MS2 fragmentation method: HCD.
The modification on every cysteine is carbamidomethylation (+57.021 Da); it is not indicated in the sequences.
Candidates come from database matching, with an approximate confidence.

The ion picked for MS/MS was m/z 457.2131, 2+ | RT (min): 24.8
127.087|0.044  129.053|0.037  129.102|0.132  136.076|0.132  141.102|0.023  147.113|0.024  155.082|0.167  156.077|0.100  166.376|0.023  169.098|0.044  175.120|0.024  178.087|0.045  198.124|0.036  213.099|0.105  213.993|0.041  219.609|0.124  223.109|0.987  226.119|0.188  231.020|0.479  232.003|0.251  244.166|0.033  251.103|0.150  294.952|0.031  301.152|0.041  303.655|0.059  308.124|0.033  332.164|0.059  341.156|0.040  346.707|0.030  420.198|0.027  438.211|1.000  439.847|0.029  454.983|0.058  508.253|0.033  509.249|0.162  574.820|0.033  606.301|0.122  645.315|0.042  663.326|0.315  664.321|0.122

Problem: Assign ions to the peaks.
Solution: 438.211 (y5) | 223.109 (a2) | 663.326 (y8) | 226.119 (GPA internal) | 155.082 (GP internal) | 509.249 (y6) | 251.103 (b2) | 136.076 (immonium Y) | 219.609 (y5²⁺) | 606.301 (y7) | 213.099 (y2) | 156.077 (y1) | 303.655 (y7²⁺) | 332.164 (y8²⁺) | 169.098 (PA internal) | 127.087 (GP-CO internal) | 341.156 (y4) | 308.124 (b3) | 141.102 (PA-CO internal)

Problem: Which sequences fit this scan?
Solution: SYGPAPGAGH
Estimated probability: 0.99
Also possible: none

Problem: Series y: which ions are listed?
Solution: y1, y2, y4, y5, y6, y7 and y8.

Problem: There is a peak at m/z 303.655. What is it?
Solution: At m/z 303.655: y7²⁺, corresponding to the last 7 residues (PAPGAGH), charge 2+.

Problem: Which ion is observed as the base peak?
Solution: m/z 438.211 corresponds to y5, i.e. the last 5 residues (PGAGH), charge 1+.

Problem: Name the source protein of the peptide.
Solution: Aminoacyl tRNA synthase complex-interacting multifunctional protein 2 (AIMP2, Q13155), residues 34 to 43.